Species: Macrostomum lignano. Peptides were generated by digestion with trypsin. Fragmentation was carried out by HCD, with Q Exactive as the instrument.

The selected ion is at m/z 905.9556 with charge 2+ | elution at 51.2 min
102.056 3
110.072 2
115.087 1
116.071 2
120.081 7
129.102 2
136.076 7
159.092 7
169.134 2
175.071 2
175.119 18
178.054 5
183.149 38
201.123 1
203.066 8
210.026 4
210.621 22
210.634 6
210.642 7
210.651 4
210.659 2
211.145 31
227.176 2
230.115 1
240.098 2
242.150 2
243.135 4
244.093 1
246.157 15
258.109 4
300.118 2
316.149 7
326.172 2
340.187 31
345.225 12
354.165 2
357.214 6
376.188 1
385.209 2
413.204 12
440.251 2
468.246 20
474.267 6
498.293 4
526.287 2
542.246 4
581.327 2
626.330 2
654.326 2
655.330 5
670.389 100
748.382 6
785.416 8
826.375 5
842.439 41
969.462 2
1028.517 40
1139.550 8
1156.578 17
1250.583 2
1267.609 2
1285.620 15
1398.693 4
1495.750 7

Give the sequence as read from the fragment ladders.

Precursor neutral mass is 1809.897 Da (m/z 905.9556, charge state 2+).

From the C-terminus, the y series, with water plus one proton (19.018) as its origin:
y1 175.119: +156.101 = R
y2 246.157: +71.038 = A
y3 345.225: +99.068 = V
y4 474.267: +129.042 = E
y6 670.389: +196.122 = maybe P + V; order not shown
y7 785.416: +115.027 = D
y8 842.439: +57.023 = G
y9 1028.517: +186.078 = W
y10 1156.578: +128.061 = Q
y11 1285.620: +129.042 = E
y12 1398.693: +113.073 = L/I
y13 1495.750: +97.057 = P
From the last y ion to the intact peptide (MH+): 315.15 = a stretch that the mass alone does not identify

Series: b; read from: N-terminus; start: a proton (1.007):
b2 203.066: +202.059 = maybe A + M, or D + S; order not shown
b3 316.149: +113.083 = L/I
b4 413.204: +97.055 = P
b5 526.287: +113.083 = L/I
b6 655.330: +129.043 = E
b8 969.462: +314.132 = maybe Q + W; order not shown

Together the steps give [gap 202.059]LPLEQWGD[gap 196.122]EVAR, with each open stretch written as its mass. L = Leu or Ile.

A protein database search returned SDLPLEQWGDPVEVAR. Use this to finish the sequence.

SD weighs 202.059, for the gap of 202.059.
PV weighs 196.121, for the gap of 196.122.
Total: 1809.890 Da calculated, 1809.897 Da from the precursor.

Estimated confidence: near certain
Peaks accounted for: Imm-E (102.056); Imm-W (159.092); a2+ (175.071); y1+ (175.119); int LP-CO (183.149); b2+ (203.066); int LP (211.145); int EQ-CO (230.115); int EQ-H2O (240.098); int LE (243.135); y2+ (246.157); int EQ (258.109); b3+ (316.149); int DLP (326.172); int PLE (340.187); y3+ (345.225); a4+ (385.209); b4+ (413.204); int PLEQ (468.246); y4+ (474.267); a5+ (498.293); b5+ (526.287); int PLEQW (654.326); b6+ (655.330); y6+ (670.389); y13++ (748.382); y7+ (785.416); y8+ (842.439); b8+ (969.462); y9+ (1028.517); y10-NH3+ (1139.550); y10+ (1156.578); y11-H2O+ (1267.609); y11+ (1285.620); y12+ (1398.693); y13+ (1495.750)